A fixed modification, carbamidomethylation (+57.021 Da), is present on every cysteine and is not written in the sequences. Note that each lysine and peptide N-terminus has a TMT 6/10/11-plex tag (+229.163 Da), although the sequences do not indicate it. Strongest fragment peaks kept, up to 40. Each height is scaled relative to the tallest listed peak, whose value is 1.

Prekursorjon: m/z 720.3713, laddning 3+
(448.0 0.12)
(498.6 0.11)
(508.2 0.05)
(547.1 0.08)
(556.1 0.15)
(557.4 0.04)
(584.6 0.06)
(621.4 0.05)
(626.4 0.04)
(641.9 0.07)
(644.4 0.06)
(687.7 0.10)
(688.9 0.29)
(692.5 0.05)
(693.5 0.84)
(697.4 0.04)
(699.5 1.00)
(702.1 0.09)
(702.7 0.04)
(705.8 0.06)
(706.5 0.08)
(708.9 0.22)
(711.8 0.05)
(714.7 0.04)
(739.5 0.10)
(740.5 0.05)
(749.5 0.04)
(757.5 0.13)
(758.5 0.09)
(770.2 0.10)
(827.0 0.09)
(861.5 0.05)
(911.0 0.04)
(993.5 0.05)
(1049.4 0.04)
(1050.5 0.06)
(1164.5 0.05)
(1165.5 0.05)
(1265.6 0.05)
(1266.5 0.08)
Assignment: DLVSIHTDGNEQLSVM[+15.9949]R, 98%
Mods: oxidation on M16; Mass error: +1.4 ppm; Explained intensity: 28%; Backbone bonds with an ion: 10 of 16; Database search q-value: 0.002; Observed mass: 2158.092 Da
Fragment annotation: 448.0 is b6++ | 498.6 is b7++ | 508.2 is y4 | 556.1 is b8++ | 557.4 is b3 | 584.6 is b9++ | 621.4 is y5 | 626.4 is b4-H2O | 644.4 is b4 | 702.1 is y12++ | 705.8 is b11++ | 739.5 is b5-H2O | 740.5 is b5-H2O M+1 | 757.5 is b5 | 770.2 is b12++ | 1049.4 is y9 | 1164.5 is y10 | 1265.6 is y11

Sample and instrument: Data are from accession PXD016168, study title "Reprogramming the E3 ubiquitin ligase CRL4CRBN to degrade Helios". Organism(s): Homo sapiens. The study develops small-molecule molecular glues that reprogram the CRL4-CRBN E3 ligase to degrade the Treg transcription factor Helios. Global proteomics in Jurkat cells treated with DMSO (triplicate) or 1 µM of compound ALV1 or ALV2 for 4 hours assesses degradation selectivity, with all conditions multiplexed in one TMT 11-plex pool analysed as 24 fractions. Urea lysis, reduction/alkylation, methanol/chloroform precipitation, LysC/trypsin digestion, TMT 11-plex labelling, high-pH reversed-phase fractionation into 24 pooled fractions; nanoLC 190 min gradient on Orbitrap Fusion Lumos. Recorded for this sample: run type: fraction series; strain: Jurkat; material: cells; health: T-cell acute lymphoblastic leukemia cell line; time: 4 hours; tmt channels: vehicle (DMSO) x3, ALV1 1 µM, ALV2 1 µM; fraction: 2. Proteolysis was carried out with trypsin. Spectra were recorded on Orbitrap Fusion Lumos using CID fragmentation. Expect fragment mass errors of up to 0.5 m/z.